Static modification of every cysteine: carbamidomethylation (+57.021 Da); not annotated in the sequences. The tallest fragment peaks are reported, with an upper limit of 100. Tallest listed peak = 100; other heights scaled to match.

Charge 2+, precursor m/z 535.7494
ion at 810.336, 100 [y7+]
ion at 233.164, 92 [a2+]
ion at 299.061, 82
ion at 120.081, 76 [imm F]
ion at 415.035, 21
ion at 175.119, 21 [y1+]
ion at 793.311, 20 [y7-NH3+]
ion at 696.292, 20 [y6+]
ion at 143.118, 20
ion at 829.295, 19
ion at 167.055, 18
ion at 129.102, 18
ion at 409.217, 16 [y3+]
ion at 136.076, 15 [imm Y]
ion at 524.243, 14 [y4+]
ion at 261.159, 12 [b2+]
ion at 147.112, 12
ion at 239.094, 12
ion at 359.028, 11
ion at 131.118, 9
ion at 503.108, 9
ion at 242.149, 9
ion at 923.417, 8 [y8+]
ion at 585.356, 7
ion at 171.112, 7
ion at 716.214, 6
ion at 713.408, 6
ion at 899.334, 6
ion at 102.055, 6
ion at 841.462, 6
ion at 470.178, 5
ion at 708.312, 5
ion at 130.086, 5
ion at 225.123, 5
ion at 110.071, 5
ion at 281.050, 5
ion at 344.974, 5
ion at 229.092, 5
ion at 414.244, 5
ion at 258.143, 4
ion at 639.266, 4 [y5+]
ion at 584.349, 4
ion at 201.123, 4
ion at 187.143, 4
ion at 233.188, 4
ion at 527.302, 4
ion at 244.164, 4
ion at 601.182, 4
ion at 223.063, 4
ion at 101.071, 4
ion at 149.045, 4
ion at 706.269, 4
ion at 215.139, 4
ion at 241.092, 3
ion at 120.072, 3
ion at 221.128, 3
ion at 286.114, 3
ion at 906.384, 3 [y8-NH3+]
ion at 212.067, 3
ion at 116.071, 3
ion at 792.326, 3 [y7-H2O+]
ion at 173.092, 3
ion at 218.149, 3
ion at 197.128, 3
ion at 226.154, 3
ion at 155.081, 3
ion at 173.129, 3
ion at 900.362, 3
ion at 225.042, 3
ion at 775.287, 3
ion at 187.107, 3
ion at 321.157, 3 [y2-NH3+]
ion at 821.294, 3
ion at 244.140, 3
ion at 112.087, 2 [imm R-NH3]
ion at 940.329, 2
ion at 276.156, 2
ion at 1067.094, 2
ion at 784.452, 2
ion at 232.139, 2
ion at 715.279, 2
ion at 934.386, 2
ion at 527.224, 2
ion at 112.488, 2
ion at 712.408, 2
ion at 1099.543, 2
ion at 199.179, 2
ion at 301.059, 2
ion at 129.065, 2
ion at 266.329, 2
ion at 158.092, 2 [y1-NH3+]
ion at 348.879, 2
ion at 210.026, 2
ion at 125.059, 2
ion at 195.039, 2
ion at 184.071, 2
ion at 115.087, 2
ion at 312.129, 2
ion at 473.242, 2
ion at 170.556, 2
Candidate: FINGDDAYR
Probability: 99%
Other contenders: none close
Modified residues: none
Chemical formula: C47H67N13O16
Explained intensity: 46%
Bond coverage: 7 of 8
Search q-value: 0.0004
Neutral mass: 1069.484 Da

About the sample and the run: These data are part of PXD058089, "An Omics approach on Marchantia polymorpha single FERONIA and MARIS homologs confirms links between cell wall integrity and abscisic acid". The sample material stems from Marchantia polymorpha. The sample: run type: fraction series; material: thallus with rhizoids; pooled conditions: Tak-1, Tak-2, Mpfer-1, Mpmri-1; extract: strong cation exchange fractionation; fraction: SCX fraction 7. The peptides result from digestion with trypsin. Instrument and fragmentation method: Q Exactive Plus, HCD.